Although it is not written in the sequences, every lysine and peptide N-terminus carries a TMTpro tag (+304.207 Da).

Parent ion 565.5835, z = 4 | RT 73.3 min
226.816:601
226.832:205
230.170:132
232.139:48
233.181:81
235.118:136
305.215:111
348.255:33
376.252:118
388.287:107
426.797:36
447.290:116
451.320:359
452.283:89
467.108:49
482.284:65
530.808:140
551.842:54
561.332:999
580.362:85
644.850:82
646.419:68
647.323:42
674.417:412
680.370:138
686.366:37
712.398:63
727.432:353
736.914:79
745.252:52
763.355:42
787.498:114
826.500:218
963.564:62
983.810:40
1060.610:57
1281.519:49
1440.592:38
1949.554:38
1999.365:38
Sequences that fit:
* AANILIANNPHVFEK 0.99
Monoisotopic mass: 2258.3032 Da
Backbone bonds with an ion: 13 of 14
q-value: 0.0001
Identified fragments: 561.332 b3+ | 674.417 b4+ | 451.320 y1+ | 727.432 y3+ | 826.500 y4+ | 530.808 y6++ | 680.370 y9++ | 235.118 PH internal | 376.252 b1+ | 447.290 b2+ | 787.498 b5+ | 305.215 intact tag | 580.362 y2+ | 644.850 y8++ | 736.914 y10++ | 646.419 a4+ | 482.284 y5++ | 963.564 y5+ | 1060.610 y6+ | 348.255 a1+

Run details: The proteins were cleaved with trypsin. Acquired on Orbitrap Fusion Lumos.